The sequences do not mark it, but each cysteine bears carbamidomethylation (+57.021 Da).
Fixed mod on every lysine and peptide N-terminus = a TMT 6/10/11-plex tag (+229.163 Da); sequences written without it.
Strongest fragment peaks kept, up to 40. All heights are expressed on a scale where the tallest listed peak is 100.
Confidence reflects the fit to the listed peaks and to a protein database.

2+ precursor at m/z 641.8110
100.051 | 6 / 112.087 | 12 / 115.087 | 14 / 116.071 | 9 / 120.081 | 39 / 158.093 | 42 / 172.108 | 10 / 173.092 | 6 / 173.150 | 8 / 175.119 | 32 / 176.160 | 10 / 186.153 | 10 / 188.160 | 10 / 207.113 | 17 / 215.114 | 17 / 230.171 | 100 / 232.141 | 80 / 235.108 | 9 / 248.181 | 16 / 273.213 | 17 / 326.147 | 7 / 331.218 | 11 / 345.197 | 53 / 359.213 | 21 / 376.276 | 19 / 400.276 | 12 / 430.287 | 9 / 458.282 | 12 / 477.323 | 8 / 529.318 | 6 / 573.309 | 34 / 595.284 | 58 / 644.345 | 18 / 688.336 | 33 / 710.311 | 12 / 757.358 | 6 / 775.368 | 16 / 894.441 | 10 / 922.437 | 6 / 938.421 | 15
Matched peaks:
mz,ion
175.119,y1 +R
232.141,y2 +G
595.284,y5 +SFE
710.311,y6 +D
938.421,y8 +LD
345.197,b1 +D
458.282,b2 +L
573.309,b3 +D
688.336,b4 +D
775.368,b5 +S
922.437,b6 +F
158.093,y1-NH3
215.114,y2-NH3
757.358,b5-H2O
430.287,a2
894.441,a6
207.113,internal-SF-CO
235.108,internal-SF
112.087,imm(R-NH3)
120.081,imm(F)
230.171,intact tag
Hits:
- DLDDSFEGR (high, 99%)
Mods: only the fixed ones; Error: +2.7 ppm; Matched intensity: 74%; Protein: Calcineurin-like phosphoesterase domain-containing protein (EHUX00137_LOCUS33488, A0A7S3T7E8); Protein positions: 49-57; Protein's organism: Emiliania huxleyi; Neutral mass: 1281.607 Da; Stretches of unproven order: none

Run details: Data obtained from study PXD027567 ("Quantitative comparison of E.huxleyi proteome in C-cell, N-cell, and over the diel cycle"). In terms of species, the sample is from Emiliania huxleyi. Protease used: trypsin. How were the spectra acquired? On Q Exactive HF, using HCD.